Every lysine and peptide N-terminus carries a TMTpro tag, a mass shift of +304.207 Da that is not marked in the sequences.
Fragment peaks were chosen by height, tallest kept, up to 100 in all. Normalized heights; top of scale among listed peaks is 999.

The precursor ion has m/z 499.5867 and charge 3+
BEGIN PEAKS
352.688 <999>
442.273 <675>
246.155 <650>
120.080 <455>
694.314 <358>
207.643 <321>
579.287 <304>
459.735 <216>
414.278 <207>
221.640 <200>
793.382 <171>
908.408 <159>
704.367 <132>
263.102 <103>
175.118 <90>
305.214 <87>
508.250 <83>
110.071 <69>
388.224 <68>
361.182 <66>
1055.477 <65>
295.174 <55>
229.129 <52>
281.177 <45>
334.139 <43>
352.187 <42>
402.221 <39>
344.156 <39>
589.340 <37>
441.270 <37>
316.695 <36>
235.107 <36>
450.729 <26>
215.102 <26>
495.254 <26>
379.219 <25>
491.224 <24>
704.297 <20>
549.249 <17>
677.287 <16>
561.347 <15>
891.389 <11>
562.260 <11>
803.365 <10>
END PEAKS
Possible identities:
1) HFDVDAFDAR: high, 99%
Modifications: only the fixed ones
Formula: C61[13C]7H98N16[15N]2O20
Calculated monoisotopic mass: 1495.7380 Da
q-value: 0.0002
Annotated peaks:
ion	m/z
H immonium	110.071
F immonium	120.080
y1	175.118
internal DV	215.102
b1^2+	221.640
y2-17	229.129
internal FD-28	235.107
y2	246.155
internal FD	263.102
b2^2+	295.174
tag ion	305.214
internal DAF	334.139
y3-17	344.156
b3^2+	352.688
y3	361.182
b4^2+	402.221
a1	414.278
b1	442.273
b5-18^2+	450.729
b5^2+	459.735
y4-17	491.224
b6^2+	495.254
y4	508.250
a2	561.347
y5-17	562.260
y5	579.287
b2	589.340
y6-17	677.287
y6	694.314
b3	704.367
y7	793.382
y8-17	891.389
y8	908.408
y9	1055.477

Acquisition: Proteins were proteolysed with trypsin. The peptides were measured on Orbitrap Fusion Lumos.